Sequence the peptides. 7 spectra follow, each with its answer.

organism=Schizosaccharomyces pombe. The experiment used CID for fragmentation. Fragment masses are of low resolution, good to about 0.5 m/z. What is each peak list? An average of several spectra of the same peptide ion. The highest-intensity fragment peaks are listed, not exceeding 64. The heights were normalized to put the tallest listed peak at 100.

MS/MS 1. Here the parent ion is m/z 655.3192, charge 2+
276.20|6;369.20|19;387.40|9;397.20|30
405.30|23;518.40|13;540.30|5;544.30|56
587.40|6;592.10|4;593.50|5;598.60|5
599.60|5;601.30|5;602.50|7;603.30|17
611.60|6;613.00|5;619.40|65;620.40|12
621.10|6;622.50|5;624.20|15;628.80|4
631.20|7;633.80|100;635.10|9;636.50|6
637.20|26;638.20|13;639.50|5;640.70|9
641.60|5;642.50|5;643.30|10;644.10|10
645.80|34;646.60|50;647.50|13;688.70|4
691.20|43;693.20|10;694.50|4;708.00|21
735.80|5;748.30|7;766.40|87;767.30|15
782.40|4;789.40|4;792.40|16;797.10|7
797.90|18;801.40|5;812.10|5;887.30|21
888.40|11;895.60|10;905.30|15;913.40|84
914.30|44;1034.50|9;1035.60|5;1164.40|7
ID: Q(pyro)ADVFFTLEEK - 99%
Calculated monoisotopic mass: 1308.6238 Da; Source protein: Uncharacterized membrane protein C17A5.08 (SPAC17A5.08, O13770)
Peak identities:
276.20|6 (y2);369.20|19 (a4);387.40|9 (unassigned);397.20|30 (b4)
405.30|23 (y3);518.40|13 (y4);540.30|5 (unassigned);544.30|56 (b5)
587.40|6 (unassigned);592.10|4 (unassigned);593.50|5 (unassigned);598.60|5 (unassigned)
599.60|5 (unassigned);601.30|5 (y5-H2O);602.50|7 (unassigned);603.30|17 (unassigned)
611.60|6 (unassigned);613.00|5 (unassigned);619.40|65 (y5);620.40|12 (y5 iso1)
621.10|6 (unassigned);622.50|5 (unassigned);624.20|15 (unassigned);628.80|4 (unassigned)
631.20|7 (unassigned);633.80|100 (unassigned);635.10|9 (unassigned);636.50|6 (unassigned)
637.20|26 (unassigned);638.20|13 (unassigned);639.50|5 (unassigned);640.70|9 (unassigned)
641.60|5 (unassigned);642.50|5 (unassigned);643.30|10 (unassigned);644.10|10 (unassigned)
645.80|34 (unassigned);646.60|50 (prec-H2O++);647.50|13 (unassigned);688.70|4 (unassigned)
691.20|43 (b6);693.20|10 (unassigned);694.50|4 (unassigned);708.00|21 (unassigned)
735.80|5 (unassigned);748.30|7 (y6-H2O);766.40|87 (y6);767.30|15 (y6 iso1)
782.40|4 (unassigned);789.40|4 (unassigned);792.40|16 (b7);797.10|7 (unassigned)
797.90|18 (unassigned);801.40|5 (unassigned);812.10|5 (unassigned);887.30|21 (unassigned)
888.40|11 (unassigned);895.60|10 (unassigned);905.30|15 (b8);913.40|84 (y7)
914.30|44 (y7 iso1);1034.50|9 (b9);1035.60|5 (b9 iso1);1164.40|7 (unassigned)

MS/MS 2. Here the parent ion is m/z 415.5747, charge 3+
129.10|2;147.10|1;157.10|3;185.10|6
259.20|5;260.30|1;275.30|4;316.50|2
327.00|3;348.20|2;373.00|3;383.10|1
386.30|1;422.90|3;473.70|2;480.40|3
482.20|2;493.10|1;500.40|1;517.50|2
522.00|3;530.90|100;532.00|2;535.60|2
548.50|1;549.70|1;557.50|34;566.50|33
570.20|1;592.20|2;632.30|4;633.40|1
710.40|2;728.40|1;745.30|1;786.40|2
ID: LATDVLDIEKK - 99%
Calculated monoisotopic mass: 1243.7024 Da; Source protein: Thiol-specific monooxygenase (fmo1, Q9HFE4)
Peak identities:
129.10|2 (unassigned);147.10|1 (unassigned);157.10|3 (a2);185.10|6 (b2)
259.20|5 (y4++);260.30|1 (unassigned);275.30|4 (y2);316.50|2 (unassigned)
327.00|3 (unassigned);348.20|2 (unassigned);373.00|3 (unassigned);383.10|1 (unassigned)
386.30|1 (unassigned);422.90|3 (y7++);473.70|2 (unassigned);480.40|3 (y8++)
482.20|2 (b5-H2O);493.10|1 (unassigned);500.40|1 (unassigned);517.50|2 (unassigned)
522.00|3 (y9-H2O++);530.90|100 (y9++);532.00|2 (unassigned);535.60|2 (unassigned)
548.50|1 (unassigned);549.70|1 (unassigned);557.50|34 (y10-H2O++);566.50|33 (y10++)
570.20|1 (unassigned);592.20|2 (unassigned);632.30|4 (y5);633.40|1 (y5 iso1)
710.40|2 (b7-H2O);728.40|1 (unassigned);745.30|1 (unassigned);786.40|2 (unassigned)

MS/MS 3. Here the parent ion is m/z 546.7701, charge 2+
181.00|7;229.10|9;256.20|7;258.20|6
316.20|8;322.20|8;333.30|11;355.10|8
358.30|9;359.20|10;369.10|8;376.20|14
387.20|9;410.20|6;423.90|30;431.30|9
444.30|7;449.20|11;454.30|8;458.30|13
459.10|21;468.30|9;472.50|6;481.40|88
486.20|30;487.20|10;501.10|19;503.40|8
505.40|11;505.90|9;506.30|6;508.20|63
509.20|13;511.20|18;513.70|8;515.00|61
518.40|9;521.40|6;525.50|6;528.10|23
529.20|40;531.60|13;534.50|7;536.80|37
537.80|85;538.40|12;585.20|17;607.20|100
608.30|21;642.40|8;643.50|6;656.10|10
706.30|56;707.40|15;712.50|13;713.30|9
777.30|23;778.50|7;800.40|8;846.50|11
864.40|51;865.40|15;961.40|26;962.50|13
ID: MPSAVVWM(ox)R - 99%
Calculated monoisotopic mass: 1091.5256 Da; Source protein: Large ribosomal subunit protein eL19A (rpl1901, P05734)
Peak identities:
181.00|7 (unassigned);229.10|9 (b2);256.20|7 (unassigned);258.20|6 (unassigned)
316.20|8 (b3);322.20|8 (y2);333.30|11 (unassigned);355.10|8 (unassigned)
358.30|9 (unassigned);359.20|10 (unassigned);369.10|8 (b4-H2O);376.20|14 (unassigned)
387.20|9 (b4);410.20|6 (unassigned);423.90|30 (unassigned);431.30|9 (unassigned)
444.30|7 (unassigned);449.20|11 (unassigned);454.30|8 (unassigned);458.30|13 (unassigned)
459.10|21 (unassigned);468.30|9 (unassigned);472.50|6 (unassigned);481.40|88 (y8++)
486.20|30 (b5);487.20|10 (b5 iso1);501.10|19 (unassigned);503.40|8 (unassigned)
505.40|11 (unassigned);505.90|9 (unassigned);506.30|6 (unassigned);508.20|63 (y3)
509.20|13 (y3 iso1);511.20|18 (unassigned);513.70|8 (unassigned);515.00|61 (unassigned)
518.40|9 (unassigned);521.40|6 (unassigned);525.50|6 (unassigned);528.10|23 (unassigned)
529.20|40 (unassigned);531.60|13 (unassigned);534.50|7 (unassigned);536.80|37 (unassigned)
537.80|85 (prec-H2O++);538.40|12 (unassigned);585.20|17 (b6);607.20|100 (y4)
608.30|21 (y4 iso1);642.40|8 (unassigned);643.50|6 (unassigned);656.10|10 (unassigned)
706.30|56 (y5);707.40|15 (y5 iso1);712.50|13 (unassigned);713.30|9 (unassigned)
777.30|23 (y6);778.50|7 (unassigned);800.40|8 (unassigned);846.50|11 (unassigned)
864.40|51 (y7);865.40|15 (y7 iso1);961.40|26 (y8);962.50|13 (y8 iso1)

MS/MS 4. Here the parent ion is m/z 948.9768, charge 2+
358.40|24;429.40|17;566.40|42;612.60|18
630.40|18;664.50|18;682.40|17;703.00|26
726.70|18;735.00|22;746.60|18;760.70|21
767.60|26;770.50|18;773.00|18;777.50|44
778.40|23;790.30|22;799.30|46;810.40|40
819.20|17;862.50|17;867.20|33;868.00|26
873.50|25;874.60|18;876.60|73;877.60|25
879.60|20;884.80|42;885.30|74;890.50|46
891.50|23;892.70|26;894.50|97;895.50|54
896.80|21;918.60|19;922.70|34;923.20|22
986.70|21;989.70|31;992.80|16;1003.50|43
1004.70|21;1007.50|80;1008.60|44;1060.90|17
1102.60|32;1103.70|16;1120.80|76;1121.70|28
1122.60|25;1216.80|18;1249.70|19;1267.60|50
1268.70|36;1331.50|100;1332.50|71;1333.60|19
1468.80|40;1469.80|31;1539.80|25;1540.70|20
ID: NYGASHFIIGRDHAGPGK - 99%
Calculated monoisotopic mass: 1895.9391 Da; Source protein: Sulfate adenylyltransferase (sua1, P78937)
Peak identities:
358.40|24 (y4);429.40|17 (y5);566.40|42 (y6);612.60|18 (unassigned)
630.40|18 (b6);664.50|18 (unassigned);682.40|17 (unassigned);703.00|26 (y13++)
726.70|18 (unassigned);735.00|22 (b13++);746.60|18 (y14++);760.70|21 (unassigned)
767.60|26 (unassigned);770.50|18 (b14++);773.00|18 (unassigned);777.50|44 (b7)
778.40|23 (b7 iso1);790.30|22 (unassigned);799.30|46 (unassigned);810.40|40 (y16++)
819.20|17 (unassigned);862.50|17 (a8);867.20|33 (unassigned);868.00|26 (unassigned)
873.50|25 (b8-NH3);874.60|18 (b8-NH3 iso1);876.60|73 (unassigned);877.60|25 (unassigned)
879.60|20 (unassigned);884.80|42 (unassigned);885.30|74 (unassigned);890.50|46 (b8)
891.50|23 (b8 iso1);892.70|26 (unassigned);894.50|97 (y9);895.50|54 (y9 iso1)
896.80|21 (unassigned);918.60|19 (unassigned);922.70|34 (unassigned);923.20|22 (unassigned)
986.70|21 (unassigned);989.70|31 (unassigned);992.80|16 (unassigned);1003.50|43 (b9)
1004.70|21 (unassigned);1007.50|80 (y10);1008.60|44 (y10 iso1);1060.90|17 (unassigned)
1102.60|32 (unassigned);1103.70|16 (unassigned);1120.80|76 (y11);1121.70|28 (y11 iso1)
1122.60|25 (unassigned);1216.80|18 (b11);1249.70|19 (y12-H2O);1267.60|50 (y12)
1268.70|36 (y12 iso1);1331.50|100 (b12);1332.50|71 (b12 iso1);1333.60|19 (unassigned)
1468.80|40 (b13);1469.80|31 (b13 iso1);1539.80|25 (b14);1540.70|20 (b14 iso1)

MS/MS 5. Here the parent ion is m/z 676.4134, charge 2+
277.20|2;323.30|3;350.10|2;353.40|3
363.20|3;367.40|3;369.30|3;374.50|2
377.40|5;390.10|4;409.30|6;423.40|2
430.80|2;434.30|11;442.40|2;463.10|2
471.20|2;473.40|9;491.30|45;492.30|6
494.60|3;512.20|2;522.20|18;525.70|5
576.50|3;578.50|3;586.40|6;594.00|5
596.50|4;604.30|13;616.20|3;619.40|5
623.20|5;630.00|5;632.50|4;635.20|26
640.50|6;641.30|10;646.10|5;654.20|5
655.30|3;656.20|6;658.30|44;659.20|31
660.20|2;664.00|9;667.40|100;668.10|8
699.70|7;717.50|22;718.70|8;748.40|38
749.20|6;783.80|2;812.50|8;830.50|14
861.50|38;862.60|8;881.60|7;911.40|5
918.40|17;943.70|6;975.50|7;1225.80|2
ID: Q(pyro)AILLLLLGGTEK - 99%
Calculated monoisotopic mass: 1350.8123 Da; Source protein: DNA replication licensing factor mcm3 (mcm3, P30666)
Peak identities:
277.20|2 (unassigned);323.30|3 (unassigned);350.10|2 (unassigned);353.40|3 (unassigned)
363.20|3 (unassigned);367.40|3 (unassigned);369.30|3 (unassigned);374.50|2 (unassigned)
377.40|5 (unassigned);390.10|4 (unassigned);409.30|6 (b4);423.40|2 (unassigned)
430.80|2 (unassigned);434.30|11 (y4);442.40|2 (unassigned);463.10|2 (unassigned)
471.20|2 (unassigned);473.40|9 (unassigned);491.30|45 (y5);492.30|6 (y5 iso1)
494.60|3 (unassigned);512.20|2 (unassigned);522.20|18 (b5);525.70|5 (unassigned)
576.50|3 (unassigned);578.50|3 (unassigned);586.40|6 (unassigned);594.00|5 (unassigned)
596.50|4 (unassigned);604.30|13 (y6);616.20|3 (unassigned);619.40|5 (unassigned)
623.20|5 (unassigned);630.00|5 (unassigned);632.50|4 (unassigned);635.20|26 (b6)
640.50|6 (unassigned);641.30|10 (unassigned);646.10|5 (unassigned);654.20|5 (unassigned)
655.30|3 (unassigned);656.20|6 (unassigned);658.30|44 (unassigned);659.20|31 (unassigned)
660.20|2 (unassigned);664.00|9 (unassigned);667.40|100 (prec-H2O++);668.10|8 (unassigned)
699.70|7 (unassigned);717.50|22 (y7);718.70|8 (unassigned);748.40|38 (b7)
749.20|6 (unassigned);783.80|2 (unassigned);812.50|8 (y8-H2O);830.50|14 (y8)
861.50|38 (b8);862.60|8 (b8 iso1);881.60|7 (unassigned);911.40|5 (unassigned)
918.40|17 (b9);943.70|6 (y9);975.50|7 (b10);1225.80|2 (unassigned)

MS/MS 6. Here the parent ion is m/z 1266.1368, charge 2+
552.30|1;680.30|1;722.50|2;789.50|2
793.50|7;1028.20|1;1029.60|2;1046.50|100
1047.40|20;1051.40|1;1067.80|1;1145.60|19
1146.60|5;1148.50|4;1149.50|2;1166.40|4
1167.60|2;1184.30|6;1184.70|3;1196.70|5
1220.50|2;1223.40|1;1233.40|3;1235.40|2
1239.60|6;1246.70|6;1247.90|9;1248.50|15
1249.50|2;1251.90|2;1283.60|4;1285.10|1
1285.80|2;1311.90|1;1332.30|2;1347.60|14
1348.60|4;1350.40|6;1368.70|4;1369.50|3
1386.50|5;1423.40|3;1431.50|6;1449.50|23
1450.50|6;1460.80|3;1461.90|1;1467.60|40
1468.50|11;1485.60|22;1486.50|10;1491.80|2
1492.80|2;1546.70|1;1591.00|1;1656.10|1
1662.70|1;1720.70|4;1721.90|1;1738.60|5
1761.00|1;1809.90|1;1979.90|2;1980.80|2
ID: SEAAAYEFTTLTTVPGVLQYNGAK - 90%
Calculated monoisotopic mass: 2530.2591 Da; Source protein: Uncharacterized GTP-binding protein C9.07c (SPAC9.07c, Q9UT21)
Peak identities:
552.30|1 (unassigned);680.30|1 (unassigned);722.50|2 (unassigned);789.50|2 (unassigned)
793.50|7 (y7);1028.20|1 (unassigned);1029.60|2 (unassigned);1046.50|100 (y10)
1047.40|20 (y10 iso1);1051.40|1 (unassigned);1067.80|1 (unassigned);1145.60|19 (y11)
1146.60|5 (y11 iso1);1148.50|4 (unassigned);1149.50|2 (unassigned);1166.40|4 (b11-H2O)
1167.60|2 (b11-H2O iso1);1184.30|6 (b11);1184.70|3 (unassigned);1196.70|5 (unassigned)
1220.50|2 (unassigned);1223.40|1 (unassigned);1233.40|3 (unassigned);1235.40|2 (unassigned)
1239.60|6 (unassigned);1246.70|6 (y12);1247.90|9 (unassigned);1248.50|15 (unassigned)
1249.50|2 (unassigned);1251.90|2 (unassigned);1283.60|4 (unassigned);1285.10|1 (unassigned)
1285.80|2 (unassigned);1311.90|1 (unassigned);1332.30|2 (unassigned);1347.60|14 (y13)
1348.60|4 (y13 iso1);1350.40|6 (unassigned);1368.70|4 (b13-H2O);1369.50|3 (b13-H2O iso1)
1386.50|5 (b13);1423.40|3 (unassigned);1431.50|6 (unassigned);1449.50|23 (unassigned)
1450.50|6 (unassigned);1460.80|3 (y14);1461.90|1 (y14 iso1);1467.60|40 (b14-H2O)
1468.50|11 (b14-H2O iso1);1485.60|22 (b14);1486.50|10 (b14 iso1);1491.80|2 (unassigned)
1492.80|2 (unassigned);1546.70|1 (unassigned);1591.00|1 (unassigned);1656.10|1 (unassigned)
1662.70|1 (unassigned);1720.70|4 (b17-H2O);1721.90|1 (unassigned);1738.60|5 (b17)
1761.00|1 (unassigned);1809.90|1 (unassigned);1979.90|2 (b19);1980.80|2 (b19 iso1)

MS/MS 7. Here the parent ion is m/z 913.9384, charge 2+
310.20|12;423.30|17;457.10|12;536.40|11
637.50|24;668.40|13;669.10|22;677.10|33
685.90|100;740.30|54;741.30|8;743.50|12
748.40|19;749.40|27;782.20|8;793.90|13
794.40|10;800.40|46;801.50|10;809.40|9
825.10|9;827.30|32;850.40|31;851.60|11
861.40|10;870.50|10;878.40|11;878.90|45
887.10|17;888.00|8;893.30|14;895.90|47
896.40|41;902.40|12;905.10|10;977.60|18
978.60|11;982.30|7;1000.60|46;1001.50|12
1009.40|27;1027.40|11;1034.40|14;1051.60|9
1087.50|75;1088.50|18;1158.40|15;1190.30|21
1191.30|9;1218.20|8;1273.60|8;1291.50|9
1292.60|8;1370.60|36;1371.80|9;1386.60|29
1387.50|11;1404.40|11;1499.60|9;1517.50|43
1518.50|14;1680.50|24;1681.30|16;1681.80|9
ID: Q(pyro)ETDPDASSLYTLLYK - 99%
Calculated monoisotopic mass: 1825.8622 Da; Source protein: Pyridoxamine 5'-phosphate oxidase C1952.08c homolog (SPAC1952.08c, Q9UUK0)
Peak identities:
310.20|12 (y2);423.30|17 (y3);457.10|12 (b4);536.40|11 (y4)
637.50|24 (y5 or y11++);668.40|13 (unassigned);669.10|22 (b6);677.10|33 (unassigned)
685.90|100 (y12++);740.30|54 (b7);741.30|8 (b7 iso1);743.50|12 (y13++)
748.40|19 (unassigned);749.40|27 (unassigned);782.20|8 (y6-H2O);793.90|13 (y14++)
794.40|10 (unassigned);800.40|46 (y6);801.50|10 (y6 iso1);809.40|9 (unassigned)
825.10|9 (unassigned);827.30|32 (b8);850.40|31 (unassigned);851.60|11 (unassigned)
861.40|10 (unassigned);870.50|10 (unassigned);878.40|11 (unassigned);878.90|45 (unassigned)
887.10|17 (unassigned);888.00|8 (unassigned);893.30|14 (unassigned);895.90|47 (unassigned)
896.40|41 (y7-NH3 or b9-H2O);902.40|12 (unassigned);905.10|10 (prec-H2O++);977.60|18 (unassigned)
978.60|11 (unassigned);982.30|7 (y8-H2O);1000.60|46 (y8);1001.50|12 (y8 iso1)
1009.40|27 (b10-H2O);1027.40|11 (b10);1034.40|14 (unassigned);1051.60|9 (unassigned)
1087.50|75 (y9);1088.50|18 (y9 iso1);1158.40|15 (y10);1190.30|21 (b11)
1191.30|9 (b11 iso1);1218.20|8 (unassigned);1273.60|8 (y11);1291.50|9 (b12)
1292.60|8 (b12 iso1);1370.60|36 (y12);1371.80|9 (unassigned);1386.60|29 (b13-H2O)
1387.50|11 (unassigned);1404.40|11 (b13);1499.60|9 (b14-H2O);1517.50|43 (b14)
1518.50|14 (b14 iso1);1680.50|24 (b15);1681.30|16 (b15 iso1);1681.80|9 (unassigned)